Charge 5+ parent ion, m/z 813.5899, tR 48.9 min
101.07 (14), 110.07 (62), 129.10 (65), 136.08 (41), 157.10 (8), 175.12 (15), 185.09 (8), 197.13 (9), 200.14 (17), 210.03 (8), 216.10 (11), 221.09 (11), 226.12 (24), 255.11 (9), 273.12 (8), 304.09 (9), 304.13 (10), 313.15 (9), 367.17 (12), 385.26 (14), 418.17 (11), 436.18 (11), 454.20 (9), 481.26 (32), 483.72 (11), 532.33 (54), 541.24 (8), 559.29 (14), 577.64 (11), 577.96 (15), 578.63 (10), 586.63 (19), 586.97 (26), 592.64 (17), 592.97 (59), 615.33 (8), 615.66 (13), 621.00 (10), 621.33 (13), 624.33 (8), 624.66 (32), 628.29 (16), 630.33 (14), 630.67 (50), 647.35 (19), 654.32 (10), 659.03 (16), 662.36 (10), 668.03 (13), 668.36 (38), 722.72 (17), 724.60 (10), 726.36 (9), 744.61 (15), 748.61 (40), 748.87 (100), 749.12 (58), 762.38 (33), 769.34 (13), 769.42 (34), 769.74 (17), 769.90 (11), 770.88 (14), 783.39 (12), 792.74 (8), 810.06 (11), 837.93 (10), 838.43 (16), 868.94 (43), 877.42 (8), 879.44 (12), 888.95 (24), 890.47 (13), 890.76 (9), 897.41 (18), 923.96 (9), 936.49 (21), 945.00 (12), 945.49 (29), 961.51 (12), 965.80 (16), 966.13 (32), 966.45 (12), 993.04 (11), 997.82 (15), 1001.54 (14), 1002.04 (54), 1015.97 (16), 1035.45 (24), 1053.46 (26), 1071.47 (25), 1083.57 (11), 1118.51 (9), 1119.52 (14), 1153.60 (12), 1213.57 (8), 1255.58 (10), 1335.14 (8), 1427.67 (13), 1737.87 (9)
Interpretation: TQHSSLDQSSPPQSGVSTSYNHPVLGMYDAKDDFPLR as its M+2 isotope
ID confidence: high
Competing matches: nothing close
Intensity explained: 31% | Cleavages seen: 20 of 36 | Organism: Homo sapiens | Residues whose order the peaks leave open: T1-H3, P11-Q13, S14-V16, S17-T18, S19-H22, P23-V24, G26-D29, P35-L36
Labelled peaks:
110.07 imm H
532.33 y4
868.94 y15++
136.08 imm Y
762.38 y6
481.26 y8++
1053.46 b10-H2O
1071.47 b10
647.35 y5
897.41 b8
997.82 y27+++
175.12 y1
630.33 y5-NH3
1119.52 y19++
385.26 y3
770.88 y13++
101.07 imm Q
1427.67 y12
769.34 b7
890.47 y7
961.51 y8
367.17 b3
483.72 b9-H2O++
654.32 b6
313.15 internal PQS
255.11 internal QSG-H2O
454.20 b4
1335.14 y24++
273.12 internal QSG
1213.57 y21++
541.24 b5

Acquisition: Sample origin: Homo sapiens. The proteins had been digested by trypsin. Peptide fragmentation: HCD.